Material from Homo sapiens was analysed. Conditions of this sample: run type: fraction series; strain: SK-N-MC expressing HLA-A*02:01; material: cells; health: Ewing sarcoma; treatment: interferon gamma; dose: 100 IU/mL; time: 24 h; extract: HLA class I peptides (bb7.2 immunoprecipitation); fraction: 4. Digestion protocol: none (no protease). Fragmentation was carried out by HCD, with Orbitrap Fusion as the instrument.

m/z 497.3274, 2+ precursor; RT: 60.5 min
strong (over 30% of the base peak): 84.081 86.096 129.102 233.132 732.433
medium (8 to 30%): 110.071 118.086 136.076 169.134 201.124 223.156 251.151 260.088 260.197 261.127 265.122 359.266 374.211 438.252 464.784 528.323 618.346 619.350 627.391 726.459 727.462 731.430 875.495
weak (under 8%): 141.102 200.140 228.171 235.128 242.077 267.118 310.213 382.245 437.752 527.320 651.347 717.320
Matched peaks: K-17 immonium at 84.081, L/I immonium at 86.096, H immonium at 110.071, y1 at 118.086, a2 at 223.156, b2 at 251.151, b7(2+) at 382.245
Sequences that fit:
#1 HLATVKLLV, probability 90%
Theoretical neutral mass: 992.6383 Da
Precursor error: +2.0 ppm
Explained intensity: 26%
Bonds covered: 3 of 8
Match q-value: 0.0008
Protein match: Receptor-interacting serine/threonine-protein kinase 4 (RIPK4, P57078)
Protein positions: 730-738
Species: Homo sapiens
Another precursor seems to contribute: M(+15.99)LIGSDVKL (2+), giving y2 at 260.197, b2 at 261.127, y3 at 359.266, b3 at 374.211, y6 at 618.346, y7 at 731.430